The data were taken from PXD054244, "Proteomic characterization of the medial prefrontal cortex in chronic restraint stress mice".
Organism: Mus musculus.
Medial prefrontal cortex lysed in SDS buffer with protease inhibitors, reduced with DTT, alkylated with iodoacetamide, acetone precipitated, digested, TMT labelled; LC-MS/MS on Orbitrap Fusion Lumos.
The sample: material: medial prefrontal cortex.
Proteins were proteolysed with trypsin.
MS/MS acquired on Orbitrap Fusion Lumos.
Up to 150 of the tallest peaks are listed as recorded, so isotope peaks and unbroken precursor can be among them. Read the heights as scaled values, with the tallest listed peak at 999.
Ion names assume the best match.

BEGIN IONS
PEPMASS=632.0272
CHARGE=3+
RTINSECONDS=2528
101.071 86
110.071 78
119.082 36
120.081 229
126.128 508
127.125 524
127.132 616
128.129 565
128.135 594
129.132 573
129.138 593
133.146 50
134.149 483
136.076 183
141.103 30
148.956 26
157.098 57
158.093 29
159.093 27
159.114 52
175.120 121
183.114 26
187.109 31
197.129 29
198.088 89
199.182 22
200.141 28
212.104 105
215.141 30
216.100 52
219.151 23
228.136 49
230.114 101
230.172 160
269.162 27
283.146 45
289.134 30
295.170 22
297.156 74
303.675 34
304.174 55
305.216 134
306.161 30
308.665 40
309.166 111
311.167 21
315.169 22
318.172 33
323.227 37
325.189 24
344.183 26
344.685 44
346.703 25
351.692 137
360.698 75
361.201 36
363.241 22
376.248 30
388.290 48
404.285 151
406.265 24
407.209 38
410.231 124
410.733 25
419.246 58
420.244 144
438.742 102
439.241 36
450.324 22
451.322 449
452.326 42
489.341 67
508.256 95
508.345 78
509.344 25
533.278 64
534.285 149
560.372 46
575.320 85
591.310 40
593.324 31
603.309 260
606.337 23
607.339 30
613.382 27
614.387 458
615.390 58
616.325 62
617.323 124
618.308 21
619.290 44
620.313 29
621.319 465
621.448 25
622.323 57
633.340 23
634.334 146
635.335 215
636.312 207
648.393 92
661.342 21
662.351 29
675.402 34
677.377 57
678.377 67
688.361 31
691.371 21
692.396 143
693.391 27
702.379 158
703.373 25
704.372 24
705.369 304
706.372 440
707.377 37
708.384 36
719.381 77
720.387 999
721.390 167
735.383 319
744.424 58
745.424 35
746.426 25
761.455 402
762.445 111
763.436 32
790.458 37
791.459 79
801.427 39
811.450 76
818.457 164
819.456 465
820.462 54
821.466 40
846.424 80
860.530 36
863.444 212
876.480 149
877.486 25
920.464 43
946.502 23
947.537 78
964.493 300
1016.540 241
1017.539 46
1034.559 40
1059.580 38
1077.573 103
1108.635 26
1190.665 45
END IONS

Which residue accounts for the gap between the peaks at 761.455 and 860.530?
Taking the difference yields 99.075, in agreement with valine (V), residue mass 99.068.

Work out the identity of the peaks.
y1 +K(+304.21)	451.322
y2 +Y	614.387
y3 +F	761.455
y4 +V	860.530
b1 +(+304.21)-D	420.244
b3 +GG	534.285
b4 +S	621.319
b5 +V	720.387
b6 +V	819.456
b7 +G	876.480
b9 +AS	1034.559
y3-NH3	744.424
b4-H2O	603.309
b5-H2O	702.379
b9-H2O	1016.540
a4	593.324
a5	692.396
a6	791.459
p++	947.537
internal-VG	157.098
internal-SV-CO	159.114
internal-SV	187.109
internal-GAS-H2O	198.088
internal-GAS	216.100
internal-VGA	228.136
internal-VGAS	315.169
immonium F	120.081
immonium Y	136.076
tag ion	305.216
reporter ion	126.128
reporter ion	127.125
reporter ion	127.132
reporter ion	128.129
reporter ion	128.135
reporter ion	129.132
reporter ion	129.138
reporter ion	133.146
reporter ion	134.149
y1 isotope	452.326
y2 isotope	615.390
b4 isotope	622.323
b5 isotope	721.390
y3-NH3 isotope	745.424
y3-NH3 2nd isotope	746.426
b6 isotope	820.462
b6 2nd isotope	821.466
b7 isotope	877.486
b9-H2O isotope	1017.539

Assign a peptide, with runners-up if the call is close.
(+304.21)-DGGSVVGASVFYK(+304.21) - 99%
Likely co-fragmented peptide: (+304.21)-DNTALLTQVQTTMR, 3+, precursor 632.68. Ions: y1 175.120, y2 306.161, y3 407.209, y4 508.256, b3 635.335, y5 636.312, b4 706.372, y6 735.383, y7 863.444, y8 964.493, y9 1077.573, y10 1190.665